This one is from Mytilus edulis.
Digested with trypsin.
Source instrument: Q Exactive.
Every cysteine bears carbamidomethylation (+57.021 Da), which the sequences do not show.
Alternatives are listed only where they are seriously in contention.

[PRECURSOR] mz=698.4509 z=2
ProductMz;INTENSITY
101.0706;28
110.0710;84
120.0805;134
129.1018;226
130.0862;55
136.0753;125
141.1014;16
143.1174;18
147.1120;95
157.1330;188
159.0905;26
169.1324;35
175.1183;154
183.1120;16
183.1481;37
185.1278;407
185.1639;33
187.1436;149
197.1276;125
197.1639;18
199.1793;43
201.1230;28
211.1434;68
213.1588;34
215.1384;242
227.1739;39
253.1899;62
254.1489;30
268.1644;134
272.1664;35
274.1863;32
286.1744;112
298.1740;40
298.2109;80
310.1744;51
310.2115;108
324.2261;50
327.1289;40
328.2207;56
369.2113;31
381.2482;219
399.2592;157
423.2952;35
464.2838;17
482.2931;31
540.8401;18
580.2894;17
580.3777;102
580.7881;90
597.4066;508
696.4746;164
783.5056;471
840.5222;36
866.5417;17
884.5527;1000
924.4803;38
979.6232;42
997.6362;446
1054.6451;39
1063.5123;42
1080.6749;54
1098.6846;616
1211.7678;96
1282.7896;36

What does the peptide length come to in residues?
13 amino acid residues.

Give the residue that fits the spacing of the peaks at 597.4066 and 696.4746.
A residue mass of 99.0684, that of valine (V), matches the observed gap of 99.0680.

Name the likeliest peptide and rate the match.
IAITLTSVPLIVR
Match confidence: firm, 99%
Alternative assignments: none

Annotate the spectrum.
y8 (884.5527), y10 (1098.6846), y5 (597.4066), y7 (783.5056), y9 (997.6362), b2 (185.1278), int IT (215.1384), b4-H2O (381.2482), a2 (157.1330), y6 (696.4746), b4 (399.2592), y1 (175.1183), int IT-CO (187.1436), int AIT-H2O (268.1644), int VP (197.1276), int AIT (286.1744), int VPL (310.2115), y5-NH3 (580.3777), y11 (1211.7678), b3 (298.2109), int PL (211.1434), int ITL (328.2207), y10-H2O (1080.6749), int PLI (324.2261), int LI-CO (199.1793), y9-H2O (979.6232), int LI (227.1739), int PL-CO (183.1481), int VP-CO (169.1324), int VPLI (423.2952), int IV (213.1588), int IV-CO (185.1639), y2 (274.1863), y10-H2O²⁺ (540.8401), y8-H2O (866.5417)

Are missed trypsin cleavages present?
No missed cleavages.

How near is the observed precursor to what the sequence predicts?
With a calculated m/z of 698.4503, the error comes to +0.8 ppm.